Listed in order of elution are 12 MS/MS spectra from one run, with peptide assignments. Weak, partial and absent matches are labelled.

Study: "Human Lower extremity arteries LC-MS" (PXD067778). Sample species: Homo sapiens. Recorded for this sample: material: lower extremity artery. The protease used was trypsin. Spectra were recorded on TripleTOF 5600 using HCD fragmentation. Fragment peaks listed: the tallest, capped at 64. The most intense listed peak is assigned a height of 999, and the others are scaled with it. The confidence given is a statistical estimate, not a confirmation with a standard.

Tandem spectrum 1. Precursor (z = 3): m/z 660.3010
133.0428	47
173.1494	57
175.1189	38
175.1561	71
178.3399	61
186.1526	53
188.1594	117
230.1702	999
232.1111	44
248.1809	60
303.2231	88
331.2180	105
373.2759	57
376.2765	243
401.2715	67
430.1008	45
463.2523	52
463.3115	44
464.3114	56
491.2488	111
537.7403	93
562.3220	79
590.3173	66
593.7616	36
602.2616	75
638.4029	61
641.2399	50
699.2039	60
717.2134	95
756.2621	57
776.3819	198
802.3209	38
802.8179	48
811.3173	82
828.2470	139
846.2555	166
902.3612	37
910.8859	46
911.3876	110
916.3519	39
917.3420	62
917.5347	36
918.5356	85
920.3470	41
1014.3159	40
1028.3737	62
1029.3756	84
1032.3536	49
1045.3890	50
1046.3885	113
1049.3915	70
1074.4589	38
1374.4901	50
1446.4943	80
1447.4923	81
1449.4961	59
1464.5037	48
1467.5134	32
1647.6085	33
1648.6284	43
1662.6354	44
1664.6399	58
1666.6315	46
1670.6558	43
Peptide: (tmt)-TC(cam)VADESAENC(cam)DK(tmt) with a sodium ion in place of a proton (+21.982 Da); the site is not settled
Estimated probability: 90%
Annotation: 376.2765: y1 +K(tmt) | 537.7403: y7++ | 602.2616: y8++ +E | 331.2180: b1 +(tmt)-T | 491.2488: b2 +C(cam) | 590.3173: b3 +V | 776.3819: b5 +AD | 303.2231: a1 | 463.2523: a2 | 562.3220: a3 | 133.0428: imm(C(cam)) | 230.1702: tag ion

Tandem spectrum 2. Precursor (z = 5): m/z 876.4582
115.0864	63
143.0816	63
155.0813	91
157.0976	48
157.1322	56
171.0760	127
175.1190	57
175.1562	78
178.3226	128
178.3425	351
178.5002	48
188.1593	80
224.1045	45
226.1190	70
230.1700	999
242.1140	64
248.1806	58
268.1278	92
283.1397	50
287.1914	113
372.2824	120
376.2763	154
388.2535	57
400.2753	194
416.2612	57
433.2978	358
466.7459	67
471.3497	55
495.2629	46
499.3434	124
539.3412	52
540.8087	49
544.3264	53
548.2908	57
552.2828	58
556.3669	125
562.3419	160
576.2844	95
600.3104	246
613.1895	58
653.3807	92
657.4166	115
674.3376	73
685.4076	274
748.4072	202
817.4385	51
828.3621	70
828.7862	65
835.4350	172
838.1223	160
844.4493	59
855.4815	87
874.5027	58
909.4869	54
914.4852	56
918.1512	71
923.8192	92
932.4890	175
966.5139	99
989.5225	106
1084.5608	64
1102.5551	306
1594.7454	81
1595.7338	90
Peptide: (tmt)-GLVGEP(ox)GPAGSK(tmt)GESGNK(tmt)GEP(ox)GSAGPQGPP(ox)GPSGEEGK(tmt)
Estimated probability: 35%
Annotation: 376.2763: y1 +K(tmt) | 433.2978: y2 +G | 562.3419: y3 +E | 748.4072: y5 +GE | 835.4350: y6 +S | 932.4890: y7 +P | 466.7459: y7++ | 989.5225: y8 +G | 495.2629: y8++ | 1102.5551: y9 +P(ox) | 600.3104: y10++ +P | 287.1914: b1 +(tmt)-G | 400.2753: b2 +L | 499.3434: b3 +V | 556.3669: b4 +G | 685.4076: b5 +E | 855.4815: b7 +P(ox)G | 838.1223: b20+++ | 923.8192: b23+++ +P(ox)GS | 966.5139: b25+++ +AG | 544.3264: y3-H2O | 914.4852: y7-H2O | 1084.5608: y9-H2O | 372.2824: a2 | 471.3497: a3 | 657.4166: a5 | 143.0816: internal-P(ox)G-CO | 155.0813: internal-GP | 157.0976: internal-VG | 171.0760: internal-P(ox)G | 224.1045: internal-GPS-H2O | 226.1190: internal-PQ | 242.1140: internal-GPS | 268.1278: internal-P(ox)GP | 283.1397: internal-GPQ | 230.1700: tag ion

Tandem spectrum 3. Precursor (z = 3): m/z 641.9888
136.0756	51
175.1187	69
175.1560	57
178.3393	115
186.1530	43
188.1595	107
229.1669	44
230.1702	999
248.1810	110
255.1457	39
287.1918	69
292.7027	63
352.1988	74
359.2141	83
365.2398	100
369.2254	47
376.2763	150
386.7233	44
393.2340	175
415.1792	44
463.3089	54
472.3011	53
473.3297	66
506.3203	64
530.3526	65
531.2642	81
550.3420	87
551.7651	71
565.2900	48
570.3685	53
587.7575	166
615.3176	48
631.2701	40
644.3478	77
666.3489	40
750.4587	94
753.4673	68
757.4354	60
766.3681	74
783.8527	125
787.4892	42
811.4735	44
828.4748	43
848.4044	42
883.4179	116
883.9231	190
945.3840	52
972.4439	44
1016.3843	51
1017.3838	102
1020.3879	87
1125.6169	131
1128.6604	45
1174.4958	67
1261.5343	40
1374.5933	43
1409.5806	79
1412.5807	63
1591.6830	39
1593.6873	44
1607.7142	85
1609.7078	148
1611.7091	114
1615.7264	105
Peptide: (tmt)-YIC(cam)ENQDSISSK(tmt), carrying a sodium ion in place of a proton (+21.982 Da) at an undetermined site
Estimated probability: 90%
Annotation: 376.2763: y1 +K(tmt) | 463.3089: y2 +S | 550.3420: y3 +S | 750.4587: y5 +SI | 565.2900: y8++ +NQD(na) | 766.3681: y11++ +IC(cam)E | 393.2340: b1 +(tmt)-Y | 506.3203: b2 +I | 666.3489: b3 +C(cam) | 1174.4958: b7 | 1261.5343: b8 +S | 365.2398: a1 | 136.0756: imm(Y) | 230.1702: tag ion

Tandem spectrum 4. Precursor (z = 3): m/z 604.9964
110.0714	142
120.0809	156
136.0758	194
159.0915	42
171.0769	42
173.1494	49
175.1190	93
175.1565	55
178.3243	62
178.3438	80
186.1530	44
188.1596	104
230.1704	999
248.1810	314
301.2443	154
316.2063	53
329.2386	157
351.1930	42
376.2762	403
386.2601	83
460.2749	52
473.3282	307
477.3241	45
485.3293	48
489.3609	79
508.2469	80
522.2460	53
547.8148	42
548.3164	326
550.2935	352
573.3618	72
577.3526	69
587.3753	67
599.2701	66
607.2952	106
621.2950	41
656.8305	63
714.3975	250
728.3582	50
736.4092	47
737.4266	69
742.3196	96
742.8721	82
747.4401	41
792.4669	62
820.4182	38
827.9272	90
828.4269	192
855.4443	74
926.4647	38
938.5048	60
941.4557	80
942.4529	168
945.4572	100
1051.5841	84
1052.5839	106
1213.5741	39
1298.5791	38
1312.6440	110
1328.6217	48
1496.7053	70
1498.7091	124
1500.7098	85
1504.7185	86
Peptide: not identified

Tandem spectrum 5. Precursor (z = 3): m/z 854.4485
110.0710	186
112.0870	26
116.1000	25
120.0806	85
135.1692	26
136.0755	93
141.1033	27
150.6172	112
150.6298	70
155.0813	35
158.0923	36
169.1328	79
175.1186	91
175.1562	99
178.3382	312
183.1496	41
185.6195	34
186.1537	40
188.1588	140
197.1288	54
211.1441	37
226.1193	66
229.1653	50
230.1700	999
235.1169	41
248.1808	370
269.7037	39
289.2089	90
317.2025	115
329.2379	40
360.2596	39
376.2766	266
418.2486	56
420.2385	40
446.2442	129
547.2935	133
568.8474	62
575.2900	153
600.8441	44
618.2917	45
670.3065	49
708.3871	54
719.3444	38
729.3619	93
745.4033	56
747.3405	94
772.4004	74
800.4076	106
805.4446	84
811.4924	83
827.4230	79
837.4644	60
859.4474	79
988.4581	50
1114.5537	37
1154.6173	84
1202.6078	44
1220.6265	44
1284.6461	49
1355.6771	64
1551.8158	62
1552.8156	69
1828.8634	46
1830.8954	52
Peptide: (tmt)-SEEPGAPLPVAVGTAEPGGSMK(tmt) plus a sodium ion in place of a proton (+21.982 Da), site not determined
Estimated probability: 90%
Annotation: 376.2766: y1 +K(tmt) | 708.3871: y5 | 805.4446: y6 +P | 1284.6461: y11 | 1355.6771: y12 +A | 1551.8158: y14 +PV | 317.2025: b1 +(tmt)-S | 446.2442: b2 +E | 575.2900: b3 +E | 729.3619: b5 +PG | 800.4076: b6 +A | 1114.5537: y21-NH3++ | 289.2089: a1 | 418.2486: a2 | 547.2935: a3 | 772.4004: a6 | 226.1193: internal-PGA | 230.1700: tag ion | 1552.8156: y14 13C

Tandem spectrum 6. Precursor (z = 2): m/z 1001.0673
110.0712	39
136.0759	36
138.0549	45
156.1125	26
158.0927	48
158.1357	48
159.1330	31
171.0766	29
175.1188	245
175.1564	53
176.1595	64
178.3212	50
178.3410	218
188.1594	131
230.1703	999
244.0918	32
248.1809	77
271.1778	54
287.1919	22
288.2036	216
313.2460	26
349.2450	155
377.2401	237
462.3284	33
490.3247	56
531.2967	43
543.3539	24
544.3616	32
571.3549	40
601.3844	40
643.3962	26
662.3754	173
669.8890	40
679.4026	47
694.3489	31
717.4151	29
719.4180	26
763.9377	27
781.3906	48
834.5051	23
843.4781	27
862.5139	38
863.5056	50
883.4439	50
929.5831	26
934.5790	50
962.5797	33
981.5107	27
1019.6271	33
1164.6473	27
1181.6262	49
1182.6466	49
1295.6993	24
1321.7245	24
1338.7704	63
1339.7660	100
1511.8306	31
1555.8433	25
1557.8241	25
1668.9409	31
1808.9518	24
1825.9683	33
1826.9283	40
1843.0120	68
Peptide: (tmt)-FLGDK(tmt)VTSYGGELR as its M+1 isotope
Estimated probability: 99%
Mods: a TMT 6/10/11-plex tag on the N-terminus and a TMT 6/10/11-plex tag on K5
Molecular formula: C85[13C]8H148N20[15N]2O26
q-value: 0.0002
Annotation: 175.1188: y1 +R | 288.2036: y2 +L | 531.2967: y5 +GGE | 694.3489: y6 +Y | 781.3906: y7 +S | 981.5107: y9 +VT | 1338.7704: y10 +K(tmt) | 669.8890: y10++ | 377.2401: b1 +(tmt)-F | 490.3247: b2 +L | 662.3754: b4 +GD | 1019.6271: b5 +K(tmt) | 763.9377: b10++ | 158.0927: y1-NH3 | 271.1778: y2-NH3 | 1321.7245: y10-NH3 | 1808.9518: b13-NH3 | 349.2450: a1 | 462.3284: a2 | 244.0918: internal-GGE | 643.3962: internal-LGDK(tmt) | 136.0759: imm(Y) | 230.1703: tag ion | 1339.7660: y10 13C

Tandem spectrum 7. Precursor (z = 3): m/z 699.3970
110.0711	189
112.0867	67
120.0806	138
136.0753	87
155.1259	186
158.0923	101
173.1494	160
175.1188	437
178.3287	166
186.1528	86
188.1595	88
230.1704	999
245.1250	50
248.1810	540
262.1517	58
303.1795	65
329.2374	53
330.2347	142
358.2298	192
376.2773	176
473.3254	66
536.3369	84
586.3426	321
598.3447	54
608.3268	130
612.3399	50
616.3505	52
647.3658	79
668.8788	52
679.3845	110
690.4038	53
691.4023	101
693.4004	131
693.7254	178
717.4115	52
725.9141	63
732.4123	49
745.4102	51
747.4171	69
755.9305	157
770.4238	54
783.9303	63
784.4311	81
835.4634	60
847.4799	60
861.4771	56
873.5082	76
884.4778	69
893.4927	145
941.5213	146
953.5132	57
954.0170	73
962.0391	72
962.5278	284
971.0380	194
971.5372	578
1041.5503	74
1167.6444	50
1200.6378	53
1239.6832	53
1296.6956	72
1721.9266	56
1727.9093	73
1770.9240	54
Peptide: (tmt)-QLDEK(tmt)EALVSQLSR with a sodium ion in place of a proton (+21.982 Da) (unlocalised)
Estimated probability: 90%
Annotation: 175.1188: y1 +R | 262.1517: y2 +S | 873.5082: y8 | 691.4023: y10++ +K(tmt)E(na) | 755.9305: y11++ +E | 358.2298: b1 +(tmt)-Q | 586.3426: b3 +LD | 612.3399: b6++ +EK(tmt)E(na) | 1721.9266: b11 | 861.4771: b11++ | 158.0923: y1-NH3 | 245.1250: y2-NH3 | 747.4171: y11-NH3++ | 745.4102: b9-NH3++ | 330.2347: a1 | 693.4004: parent-H2O+++ | 693.7254: parent-NH3+++ | 112.0867: imm(R-NH3) | 230.1704: tag ion

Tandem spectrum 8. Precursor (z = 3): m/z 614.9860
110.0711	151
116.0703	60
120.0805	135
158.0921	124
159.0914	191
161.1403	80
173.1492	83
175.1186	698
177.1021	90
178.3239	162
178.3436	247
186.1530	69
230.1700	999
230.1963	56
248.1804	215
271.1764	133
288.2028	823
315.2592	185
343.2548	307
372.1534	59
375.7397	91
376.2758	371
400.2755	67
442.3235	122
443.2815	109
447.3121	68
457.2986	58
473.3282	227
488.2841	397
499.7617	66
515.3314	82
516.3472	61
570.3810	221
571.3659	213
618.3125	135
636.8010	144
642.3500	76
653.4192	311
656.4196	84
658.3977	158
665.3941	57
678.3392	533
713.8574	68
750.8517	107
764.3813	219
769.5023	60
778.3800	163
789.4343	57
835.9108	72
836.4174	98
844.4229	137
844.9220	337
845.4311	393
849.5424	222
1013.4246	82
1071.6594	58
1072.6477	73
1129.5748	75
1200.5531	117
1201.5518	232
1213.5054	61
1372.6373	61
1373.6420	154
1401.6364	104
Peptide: (tmt)-IVESMQSTLDAEIR with a sodium ion in place of a proton (+21.982 Da) (unlocalised)
Estimated probability: 90%
Annotation: 175.1186: y1 +R | 288.2028: y2 +I | 488.2841: y4 +AE | 636.8010: y11++ | 1401.6364: y12 +E | 750.8517: y13++ +V | 343.2548: b1 +(tmt)-I | 442.3235: b2 +V | 571.3659: b3 +E | 658.3977: b4 +S | 789.4343: b5 +M | 158.0921: y1-NH3 | 271.1764: y2-NH3 | 315.2592: a1 | 230.1700: tag ion

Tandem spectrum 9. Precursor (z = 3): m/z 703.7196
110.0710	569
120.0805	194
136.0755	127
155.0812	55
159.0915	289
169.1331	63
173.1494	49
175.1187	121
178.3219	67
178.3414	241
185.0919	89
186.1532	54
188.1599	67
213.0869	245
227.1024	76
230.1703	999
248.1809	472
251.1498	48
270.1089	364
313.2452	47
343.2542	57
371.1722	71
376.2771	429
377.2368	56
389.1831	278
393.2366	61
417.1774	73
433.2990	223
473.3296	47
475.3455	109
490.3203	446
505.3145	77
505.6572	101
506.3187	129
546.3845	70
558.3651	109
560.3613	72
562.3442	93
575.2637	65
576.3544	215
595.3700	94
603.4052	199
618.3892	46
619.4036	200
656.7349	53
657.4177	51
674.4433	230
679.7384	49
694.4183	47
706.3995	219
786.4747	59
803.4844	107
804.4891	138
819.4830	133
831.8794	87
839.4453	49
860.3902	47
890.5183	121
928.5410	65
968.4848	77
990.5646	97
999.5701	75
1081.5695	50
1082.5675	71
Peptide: (tmt)-FLSELAHLEEDVHLAR as its M+1 isotope
Estimated probability: 99%
Mods: a TMT 6/10/11-plex tag on the N-terminus
Molecular formula: C92[13C]4H151N24[15N]O28
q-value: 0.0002
Annotation: 175.1187: y1 +R | 595.3700: y5 | 839.4453: y7 +ED | 968.4848: y8 +E | 1081.5695: y9 +L | 377.2368: b1 +(tmt)-F | 490.3203: b2 +L | 706.3995: b4 +SE | 819.4830: b5 +L | 890.5183: b6 +A | 110.0710: imm(H) | 120.0805: imm(F) | 230.1703: tag ion | 1082.5675: y9 13C

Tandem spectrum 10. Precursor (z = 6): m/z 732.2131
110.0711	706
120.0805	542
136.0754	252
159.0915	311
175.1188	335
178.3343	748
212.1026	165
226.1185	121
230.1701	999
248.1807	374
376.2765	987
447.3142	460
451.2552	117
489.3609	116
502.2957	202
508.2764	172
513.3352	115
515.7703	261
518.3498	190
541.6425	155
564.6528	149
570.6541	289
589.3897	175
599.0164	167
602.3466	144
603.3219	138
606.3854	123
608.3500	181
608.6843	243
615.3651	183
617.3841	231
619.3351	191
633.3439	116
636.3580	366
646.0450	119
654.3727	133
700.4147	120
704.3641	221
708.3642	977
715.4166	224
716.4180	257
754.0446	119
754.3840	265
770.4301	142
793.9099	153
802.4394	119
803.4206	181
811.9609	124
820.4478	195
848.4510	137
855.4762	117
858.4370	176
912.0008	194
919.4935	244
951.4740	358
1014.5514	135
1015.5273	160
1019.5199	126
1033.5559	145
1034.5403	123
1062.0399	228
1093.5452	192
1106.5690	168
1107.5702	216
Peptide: (tmt)-RC(cam)EQVQPGYFRPFLDHLIWEAEDTRGQVLDVVER as its M+1 isotope
Estimated probability: 90%
Mods: a TMT 6/10/11-plex tag on the N-terminus and carbamidomethylation on C2
Molecular formula: C193[13C]4H301N54[15N]O57S
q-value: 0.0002
Annotation: 175.1188: y1 +R | 502.2957: y4 +VVE | 1014.5514: y9 | 636.3580: y11++ +TR | 793.9099: y14++ +AED | 858.4370: y15++ +E | 951.4740: y16++ +W | 515.7703: b6++ | 1062.0399: b15++ | 708.3642: b15+++ | 754.0446: b16+++ +H | 110.0711: imm(H) | 120.0805: imm(F) | 136.0754: imm(Y) | 159.0915: imm(W) | 230.1701: tag ion | 754.3840: b16+++ 13C

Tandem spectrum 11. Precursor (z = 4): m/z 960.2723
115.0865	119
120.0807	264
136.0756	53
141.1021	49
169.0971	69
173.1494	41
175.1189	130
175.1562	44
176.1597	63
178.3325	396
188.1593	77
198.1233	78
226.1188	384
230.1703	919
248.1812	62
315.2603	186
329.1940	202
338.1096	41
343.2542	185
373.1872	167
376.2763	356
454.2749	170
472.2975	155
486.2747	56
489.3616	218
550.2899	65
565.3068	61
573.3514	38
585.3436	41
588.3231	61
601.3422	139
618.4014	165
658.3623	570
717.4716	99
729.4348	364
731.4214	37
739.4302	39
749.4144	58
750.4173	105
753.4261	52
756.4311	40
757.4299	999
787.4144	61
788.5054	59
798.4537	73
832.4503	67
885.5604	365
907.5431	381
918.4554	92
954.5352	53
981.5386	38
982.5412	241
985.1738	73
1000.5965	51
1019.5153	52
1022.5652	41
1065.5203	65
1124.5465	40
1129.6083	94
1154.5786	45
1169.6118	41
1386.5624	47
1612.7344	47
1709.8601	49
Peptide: (tmt)-IEEGVPQFLVLISSGK(tmt)SDDEVDDPAVELK(tmt) with a sodium ion in place of a proton (+21.982 Da); the site is not settled
Estimated probability: 90%
Annotation: 376.2763: y1 +K(tmt) | 489.3616: y2 +L | 618.4014: y3 +E | 717.4716: y4 +V | 788.5054: y5 +A | 885.5604: y6 +P | 1000.5965: y7 +D | 343.2542: b1 +(tmt)-I | 472.2975: b2 +E | 601.3422: b3 +E | 658.3623: b4 +G | 757.4299: b5 +V | 982.5412: b7 +PQ | 1129.6083: b8 +F | 315.2603: a1 | 729.4348: a5 | 141.1021: internal-PA-CO | 169.0971: internal-PA | 198.1233: internal-PQ-CO | 226.1188: internal-PQ | 373.1872: internal-PQF | 486.2747: internal-PQFL | 585.3436: internal-PQFLV | 120.0807: imm(F) | 230.1703: tag ion

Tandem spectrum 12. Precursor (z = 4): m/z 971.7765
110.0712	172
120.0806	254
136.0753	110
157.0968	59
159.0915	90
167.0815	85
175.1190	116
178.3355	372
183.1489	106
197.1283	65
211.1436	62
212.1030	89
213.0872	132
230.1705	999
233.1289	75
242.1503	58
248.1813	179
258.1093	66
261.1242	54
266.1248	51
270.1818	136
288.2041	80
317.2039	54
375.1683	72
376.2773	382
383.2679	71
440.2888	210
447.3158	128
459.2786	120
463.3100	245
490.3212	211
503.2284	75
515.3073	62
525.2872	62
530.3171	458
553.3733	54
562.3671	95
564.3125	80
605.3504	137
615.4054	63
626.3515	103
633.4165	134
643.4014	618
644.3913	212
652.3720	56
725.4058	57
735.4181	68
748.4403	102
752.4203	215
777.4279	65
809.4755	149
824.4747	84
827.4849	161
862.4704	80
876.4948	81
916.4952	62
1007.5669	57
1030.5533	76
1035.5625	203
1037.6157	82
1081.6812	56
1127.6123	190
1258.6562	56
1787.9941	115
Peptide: (tmt)-SAAALPSPILNPDIPYNQLFINNEWQDAVSK(tmt)
Estimated probability: 90%
Mods: a TMT 6/10/11-plex tag on the N-terminus and a TMT 6/10/11-plex tag on K31
Molecular formula: C172[13C]8H277N41[15N]2O52
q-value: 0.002
Annotation: 376.2773: y1 +K(tmt) | 463.3100: y2 +S | 633.4165: y4 +AV | 748.4403: y5 +D | 876.4948: y6 +Q | 317.2039: b1 +(tmt)-S | 459.2786: b3 +AA | 530.3171: b4 +A | 643.4014: b5 +L | 827.4849: b7 +PS | 1037.6157: b9 +PI | 615.4054: y4-H2O | 809.4755: b7-H2O | 375.1683: internal-PYN | 503.2284: internal-PYNQ | 120.0806: imm(F) | 136.0753: imm(Y) | 159.0915: imm(W) | 230.1705: tag ion